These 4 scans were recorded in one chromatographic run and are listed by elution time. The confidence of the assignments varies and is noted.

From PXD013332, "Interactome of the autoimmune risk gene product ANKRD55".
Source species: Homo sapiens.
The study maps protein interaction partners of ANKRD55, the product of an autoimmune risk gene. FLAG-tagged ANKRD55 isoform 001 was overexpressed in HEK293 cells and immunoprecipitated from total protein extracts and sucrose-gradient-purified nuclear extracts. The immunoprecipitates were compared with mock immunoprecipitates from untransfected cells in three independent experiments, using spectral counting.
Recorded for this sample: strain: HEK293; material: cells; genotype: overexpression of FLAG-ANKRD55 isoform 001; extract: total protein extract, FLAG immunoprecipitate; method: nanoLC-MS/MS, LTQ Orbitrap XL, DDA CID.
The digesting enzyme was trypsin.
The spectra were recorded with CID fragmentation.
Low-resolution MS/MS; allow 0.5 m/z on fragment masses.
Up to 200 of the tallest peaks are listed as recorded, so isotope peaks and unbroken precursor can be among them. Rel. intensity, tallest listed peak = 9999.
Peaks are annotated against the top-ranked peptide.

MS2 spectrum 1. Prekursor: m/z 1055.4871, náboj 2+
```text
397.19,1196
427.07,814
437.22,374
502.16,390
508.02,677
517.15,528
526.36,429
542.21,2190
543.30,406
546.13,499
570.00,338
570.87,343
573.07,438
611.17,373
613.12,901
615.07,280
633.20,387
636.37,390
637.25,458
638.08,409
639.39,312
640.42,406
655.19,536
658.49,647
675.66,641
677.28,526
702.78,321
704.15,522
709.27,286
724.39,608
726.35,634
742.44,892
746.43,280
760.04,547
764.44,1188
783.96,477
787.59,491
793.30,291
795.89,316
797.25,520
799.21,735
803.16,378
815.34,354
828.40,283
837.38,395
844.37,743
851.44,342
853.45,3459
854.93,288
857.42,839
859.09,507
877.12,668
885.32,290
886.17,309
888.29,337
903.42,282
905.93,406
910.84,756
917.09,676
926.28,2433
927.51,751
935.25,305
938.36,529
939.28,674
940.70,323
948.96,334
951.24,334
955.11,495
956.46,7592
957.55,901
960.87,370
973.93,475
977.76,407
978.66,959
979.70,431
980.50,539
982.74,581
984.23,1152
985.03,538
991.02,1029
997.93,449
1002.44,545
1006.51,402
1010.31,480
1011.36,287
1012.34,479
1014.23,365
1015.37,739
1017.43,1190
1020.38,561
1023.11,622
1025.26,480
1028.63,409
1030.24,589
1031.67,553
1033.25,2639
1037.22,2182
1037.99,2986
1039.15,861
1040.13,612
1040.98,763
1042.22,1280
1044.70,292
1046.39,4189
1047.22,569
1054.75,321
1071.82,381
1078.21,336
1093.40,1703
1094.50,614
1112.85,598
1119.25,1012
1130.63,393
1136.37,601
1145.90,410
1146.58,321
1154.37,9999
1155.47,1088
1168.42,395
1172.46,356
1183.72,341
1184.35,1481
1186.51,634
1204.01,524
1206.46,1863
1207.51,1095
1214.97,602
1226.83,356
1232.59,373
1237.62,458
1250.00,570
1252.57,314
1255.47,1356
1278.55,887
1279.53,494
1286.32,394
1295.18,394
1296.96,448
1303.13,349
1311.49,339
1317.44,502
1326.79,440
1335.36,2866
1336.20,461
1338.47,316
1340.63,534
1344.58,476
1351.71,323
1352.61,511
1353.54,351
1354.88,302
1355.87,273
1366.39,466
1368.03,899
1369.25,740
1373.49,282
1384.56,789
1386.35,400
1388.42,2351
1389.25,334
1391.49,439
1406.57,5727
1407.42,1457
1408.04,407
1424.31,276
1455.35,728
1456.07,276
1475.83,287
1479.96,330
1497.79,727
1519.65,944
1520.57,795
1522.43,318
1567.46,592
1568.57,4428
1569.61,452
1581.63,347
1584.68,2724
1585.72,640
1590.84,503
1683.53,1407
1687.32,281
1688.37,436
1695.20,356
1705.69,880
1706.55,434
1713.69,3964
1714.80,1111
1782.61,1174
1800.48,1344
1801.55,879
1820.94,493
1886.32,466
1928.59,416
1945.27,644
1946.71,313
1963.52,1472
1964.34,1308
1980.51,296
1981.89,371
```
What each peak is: 397.19: y3, 655.19: y5, 742.44: y6, 956.46: y8, 1184.35: y10, 1384.56: y12, 1568.57: y14, 1683.53: y15, 984.23: y17 2+, 427.07: b4, 542.21: b5, 613.12: b6, 726.35: b7, 797.25: b8, 926.28: b9, 1154.37: b11, 1255.47: b12, 1584.68: b15, 1713.69: b16, 1800.48: b17, 1963.52: b18, 938.36: y8-H2O, 1136.37: b11-H2O, 1782.61: b17-H2O, 1046.39: parent-H2O 2+, 543.30: b5 isotope, 957.55: y8 isotope, 1155.47: b11 isotope, 1569.61: y14 isotope, 1585.72: b15 isotope, 1714.80: b16 isotope, 1801.55: b17 isotope, 1964.34: b18 isotope
Top hit: AAFDDAIAELDTLSEESYK with a sodium ion in place of a proton (+21.982 Da); the site is not settled
Confidence: strong
Neutral mass: 2108.960 Da

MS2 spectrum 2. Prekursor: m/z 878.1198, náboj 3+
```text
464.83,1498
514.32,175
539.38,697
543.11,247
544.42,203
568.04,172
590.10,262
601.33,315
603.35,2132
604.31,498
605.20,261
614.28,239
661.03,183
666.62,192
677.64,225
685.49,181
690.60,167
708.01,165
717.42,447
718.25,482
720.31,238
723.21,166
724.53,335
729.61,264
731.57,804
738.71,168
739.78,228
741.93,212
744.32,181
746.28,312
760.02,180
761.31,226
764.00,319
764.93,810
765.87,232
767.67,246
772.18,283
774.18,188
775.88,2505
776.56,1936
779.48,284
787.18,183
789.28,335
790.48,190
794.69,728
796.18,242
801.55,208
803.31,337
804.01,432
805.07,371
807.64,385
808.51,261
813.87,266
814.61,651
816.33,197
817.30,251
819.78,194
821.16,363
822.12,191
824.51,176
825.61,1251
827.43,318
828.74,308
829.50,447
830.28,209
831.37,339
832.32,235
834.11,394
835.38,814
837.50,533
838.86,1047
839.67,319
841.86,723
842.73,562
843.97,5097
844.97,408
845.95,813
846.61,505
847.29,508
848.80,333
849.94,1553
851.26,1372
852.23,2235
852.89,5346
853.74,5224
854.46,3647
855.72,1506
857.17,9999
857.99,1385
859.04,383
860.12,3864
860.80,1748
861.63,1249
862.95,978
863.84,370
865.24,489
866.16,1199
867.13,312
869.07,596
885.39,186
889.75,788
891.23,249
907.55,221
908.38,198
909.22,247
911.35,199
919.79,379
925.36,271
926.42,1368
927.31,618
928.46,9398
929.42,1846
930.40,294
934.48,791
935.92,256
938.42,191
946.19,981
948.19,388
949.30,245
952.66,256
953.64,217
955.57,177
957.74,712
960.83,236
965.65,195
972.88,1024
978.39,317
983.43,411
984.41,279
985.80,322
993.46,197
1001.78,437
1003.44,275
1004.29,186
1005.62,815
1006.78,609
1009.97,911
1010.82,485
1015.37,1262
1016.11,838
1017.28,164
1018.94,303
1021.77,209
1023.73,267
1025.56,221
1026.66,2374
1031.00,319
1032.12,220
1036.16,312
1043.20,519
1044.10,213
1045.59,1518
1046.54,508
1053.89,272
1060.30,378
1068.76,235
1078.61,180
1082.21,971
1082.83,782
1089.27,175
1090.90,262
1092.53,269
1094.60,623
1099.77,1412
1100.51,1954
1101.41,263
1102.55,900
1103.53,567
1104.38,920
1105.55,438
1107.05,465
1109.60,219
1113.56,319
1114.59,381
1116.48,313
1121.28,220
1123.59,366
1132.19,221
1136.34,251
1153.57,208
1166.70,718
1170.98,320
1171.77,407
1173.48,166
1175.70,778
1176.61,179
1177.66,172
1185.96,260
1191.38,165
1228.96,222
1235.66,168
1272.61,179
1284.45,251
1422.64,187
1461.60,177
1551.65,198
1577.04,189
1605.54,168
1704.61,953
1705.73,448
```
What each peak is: none
Top hit: unknown
Neutral mass: 2631.338 Da

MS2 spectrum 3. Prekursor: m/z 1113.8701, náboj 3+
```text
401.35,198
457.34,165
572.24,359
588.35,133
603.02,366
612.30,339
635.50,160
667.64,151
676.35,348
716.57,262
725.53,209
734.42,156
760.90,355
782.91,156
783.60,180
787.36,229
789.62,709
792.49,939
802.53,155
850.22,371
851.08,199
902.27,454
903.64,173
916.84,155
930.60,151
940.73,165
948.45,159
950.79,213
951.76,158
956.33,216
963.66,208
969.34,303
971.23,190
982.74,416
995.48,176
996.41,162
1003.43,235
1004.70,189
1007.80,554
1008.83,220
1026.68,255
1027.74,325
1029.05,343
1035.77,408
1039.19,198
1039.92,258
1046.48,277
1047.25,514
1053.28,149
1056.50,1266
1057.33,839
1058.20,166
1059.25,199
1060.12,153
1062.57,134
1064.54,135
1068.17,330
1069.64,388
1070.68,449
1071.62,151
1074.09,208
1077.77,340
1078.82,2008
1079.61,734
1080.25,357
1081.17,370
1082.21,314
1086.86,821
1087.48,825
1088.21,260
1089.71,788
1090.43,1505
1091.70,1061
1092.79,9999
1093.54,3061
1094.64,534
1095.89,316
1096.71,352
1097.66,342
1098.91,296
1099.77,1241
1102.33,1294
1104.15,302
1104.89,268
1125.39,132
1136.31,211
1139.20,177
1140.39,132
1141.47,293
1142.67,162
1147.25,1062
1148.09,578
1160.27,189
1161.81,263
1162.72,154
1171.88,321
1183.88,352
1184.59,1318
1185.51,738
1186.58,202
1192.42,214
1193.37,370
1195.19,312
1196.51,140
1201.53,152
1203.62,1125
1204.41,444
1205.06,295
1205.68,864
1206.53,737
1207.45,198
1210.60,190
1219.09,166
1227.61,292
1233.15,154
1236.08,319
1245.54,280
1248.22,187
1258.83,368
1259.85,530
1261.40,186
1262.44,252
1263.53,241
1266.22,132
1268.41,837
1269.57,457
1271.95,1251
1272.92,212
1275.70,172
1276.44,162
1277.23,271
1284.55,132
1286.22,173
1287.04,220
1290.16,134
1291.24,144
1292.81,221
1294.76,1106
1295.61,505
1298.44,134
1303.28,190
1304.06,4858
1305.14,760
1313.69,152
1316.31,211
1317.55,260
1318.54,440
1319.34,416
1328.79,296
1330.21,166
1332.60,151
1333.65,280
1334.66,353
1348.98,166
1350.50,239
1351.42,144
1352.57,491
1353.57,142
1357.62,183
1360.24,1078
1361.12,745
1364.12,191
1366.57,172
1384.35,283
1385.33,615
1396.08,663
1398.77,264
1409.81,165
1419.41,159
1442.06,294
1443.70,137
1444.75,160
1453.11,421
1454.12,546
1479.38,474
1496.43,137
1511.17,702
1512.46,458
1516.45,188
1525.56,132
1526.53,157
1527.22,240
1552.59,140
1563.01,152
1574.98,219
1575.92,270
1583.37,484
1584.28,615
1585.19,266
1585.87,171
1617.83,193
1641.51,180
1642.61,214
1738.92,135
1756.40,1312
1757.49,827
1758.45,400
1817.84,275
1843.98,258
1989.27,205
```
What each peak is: 676.35: y5, 1003.43: y8, 1090.43: y9, 1205.68: y10, 1333.65: y11, 792.49: y13 2+, 1078.82: y18 2+, 1147.25: y19 2+, 1203.62: y20 2+, 1268.41: y21 2+, 1304.06: y22 2+, 1360.24: y23 2+, 1453.11: y25 2+, 1584.28: y27 2+, 1056.50: y27 3+, 1184.59: b11, 1756.40: b16, 1294.76: y22-H2O 2+, 1185.51: b11 isotope, 1206.53: y10 isotope, 1757.49: b16 isotope
Top hit: TAFDDAIAELDTLNEDSYKDSTLIM(ox)QLLR, carrying a sodium ion in place of a proton (+21.982 Da) at an undetermined site
Confidence: strong
Neutral mass: 3338.588 Da

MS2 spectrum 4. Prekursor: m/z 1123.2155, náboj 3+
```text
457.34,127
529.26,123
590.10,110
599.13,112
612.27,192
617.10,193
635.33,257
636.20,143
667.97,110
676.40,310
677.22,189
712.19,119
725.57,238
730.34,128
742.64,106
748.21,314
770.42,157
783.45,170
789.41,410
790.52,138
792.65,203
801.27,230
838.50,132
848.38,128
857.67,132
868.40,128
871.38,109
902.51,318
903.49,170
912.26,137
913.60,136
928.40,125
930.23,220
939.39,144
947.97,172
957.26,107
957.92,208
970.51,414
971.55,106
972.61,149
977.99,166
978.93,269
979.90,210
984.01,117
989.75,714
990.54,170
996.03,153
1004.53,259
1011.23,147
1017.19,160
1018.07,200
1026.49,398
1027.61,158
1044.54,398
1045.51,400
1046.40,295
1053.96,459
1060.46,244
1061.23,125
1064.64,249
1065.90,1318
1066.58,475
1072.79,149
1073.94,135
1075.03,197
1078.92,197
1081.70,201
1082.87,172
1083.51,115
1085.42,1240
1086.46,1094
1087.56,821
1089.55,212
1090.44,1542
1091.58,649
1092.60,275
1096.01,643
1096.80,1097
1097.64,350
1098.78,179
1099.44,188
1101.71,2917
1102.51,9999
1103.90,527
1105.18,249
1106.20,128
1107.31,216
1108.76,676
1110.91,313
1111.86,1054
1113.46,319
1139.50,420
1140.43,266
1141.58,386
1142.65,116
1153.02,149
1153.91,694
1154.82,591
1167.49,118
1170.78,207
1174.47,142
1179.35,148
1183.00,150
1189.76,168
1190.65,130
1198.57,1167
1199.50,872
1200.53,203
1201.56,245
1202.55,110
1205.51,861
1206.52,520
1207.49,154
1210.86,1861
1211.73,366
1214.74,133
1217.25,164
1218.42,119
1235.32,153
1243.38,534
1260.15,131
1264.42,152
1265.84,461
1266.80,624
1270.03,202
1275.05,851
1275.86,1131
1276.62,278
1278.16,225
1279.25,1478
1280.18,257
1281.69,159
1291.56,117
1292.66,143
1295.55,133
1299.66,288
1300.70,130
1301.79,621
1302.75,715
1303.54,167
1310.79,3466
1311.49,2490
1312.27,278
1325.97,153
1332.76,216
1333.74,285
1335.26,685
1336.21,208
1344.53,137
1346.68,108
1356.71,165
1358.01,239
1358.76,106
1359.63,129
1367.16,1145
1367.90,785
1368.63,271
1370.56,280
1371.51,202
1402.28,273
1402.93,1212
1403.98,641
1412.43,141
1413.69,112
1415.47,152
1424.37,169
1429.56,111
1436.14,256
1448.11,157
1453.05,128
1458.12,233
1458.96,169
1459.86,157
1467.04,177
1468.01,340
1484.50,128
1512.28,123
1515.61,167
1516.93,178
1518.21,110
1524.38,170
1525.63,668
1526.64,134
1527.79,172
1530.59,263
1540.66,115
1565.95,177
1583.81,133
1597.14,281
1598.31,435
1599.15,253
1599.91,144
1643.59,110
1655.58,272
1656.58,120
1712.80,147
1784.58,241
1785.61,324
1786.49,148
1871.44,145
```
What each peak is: 676.40: y5, 789.41: y6, 902.51: y7, 1090.44: y9, 1205.51: y10, 1333.74: y11, 1085.42: y18 2+, 1153.91: y19 2+, 1210.86: y20 2+, 1275.05: y21 2+, 1310.79: y22 2+, 1367.16: y23 2+, 1402.93: y24 2+, 1598.31: y27 2+, 1065.90: y27 3+, 635.33: b6, 748.21: b7, 1198.57: b11, 1299.66: b12, 1655.58: b15, 1784.58: b16, 1139.50: b20 2+, 1597.14: b28 2+, 790.52: y6 isotope, 903.49: y7 isotope, 1091.58: y9 isotope, 1199.50: b11 isotope, 1206.52: y10 isotope, 1300.70: b12 isotope, 1656.58: b15 isotope, 1785.61: b16 isotope
Top hit: TAFDEAIAELDTLNEESYKDSTLIM(ox)QLLR with a sodium ion in place of a proton (+21.982 Da) (unlocalised)
Confidence: strong
Neutral mass: 3366.625 Da